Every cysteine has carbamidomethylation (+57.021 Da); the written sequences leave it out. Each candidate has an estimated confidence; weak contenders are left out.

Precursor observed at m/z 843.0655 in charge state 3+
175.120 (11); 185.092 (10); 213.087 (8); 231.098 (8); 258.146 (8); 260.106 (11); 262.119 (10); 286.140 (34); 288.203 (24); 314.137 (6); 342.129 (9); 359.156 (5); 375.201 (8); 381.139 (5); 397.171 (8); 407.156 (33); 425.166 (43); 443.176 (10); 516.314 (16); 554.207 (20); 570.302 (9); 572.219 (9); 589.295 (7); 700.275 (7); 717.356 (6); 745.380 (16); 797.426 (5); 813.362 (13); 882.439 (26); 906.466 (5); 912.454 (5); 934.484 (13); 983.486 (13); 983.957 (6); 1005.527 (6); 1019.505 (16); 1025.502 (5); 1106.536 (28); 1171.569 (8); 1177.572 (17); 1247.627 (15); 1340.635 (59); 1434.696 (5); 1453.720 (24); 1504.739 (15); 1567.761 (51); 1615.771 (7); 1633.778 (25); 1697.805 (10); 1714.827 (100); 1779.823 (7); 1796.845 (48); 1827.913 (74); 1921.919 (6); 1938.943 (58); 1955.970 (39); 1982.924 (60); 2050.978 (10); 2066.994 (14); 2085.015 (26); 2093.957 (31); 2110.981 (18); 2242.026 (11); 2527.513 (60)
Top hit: [Gln->pyro-Glu]-QETTEQLFNIYASHHNDVEIR
Confidence: almost certain
Chemical formula: C110H163N31O38
Calculated monoisotopic mass: 2526.1775 Da
Precursor error: -1.1 ppm
Cleavages seen: 16 of 20
Protein match: Vitellogenin domain-containing protein (NEMVEDRAFT_v1g84136, A7RK90)
Measured neutral mass: 2526.175 Da
Matched peaks: y14 at 1714.827, y15 at 1827.913, y11 at 1340.635, y16-NH3 at 1938.943, y13 at 1567.761, b4-H2O at 425.166, y16 at 1955.970, y9 at 1106.536, y7 at 882.439, y17 at 2085.015, y12 at 1453.720, y2 at 288.203, b5-H2O at 554.207, y10 at 1177.572, y8 at 1019.505, y6 at 745.380, y4 at 516.314, y17-H2O at 2066.994, b7 at 813.362, y1 at 175.120, int(FN) at 262.119, y14-NH3 at 1697.805, b4 at 443.176, b5 at 572.219, b3 at 342.129, a2 at 213.087, int(ET) at 231.098, int(LFN) at 375.201, y10++ at 589.295, b6 at 700.275, a3 at 314.137, int(TEQ) at 359.156

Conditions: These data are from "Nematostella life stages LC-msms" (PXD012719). Sample source (organism): Nematostella vectensis. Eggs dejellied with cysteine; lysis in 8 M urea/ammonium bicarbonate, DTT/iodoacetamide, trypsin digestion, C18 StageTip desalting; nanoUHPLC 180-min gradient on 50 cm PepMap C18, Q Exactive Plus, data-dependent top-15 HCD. Protein cleavage by trypsin. The software merged each recognised isotope cluster into one peak at charge 1.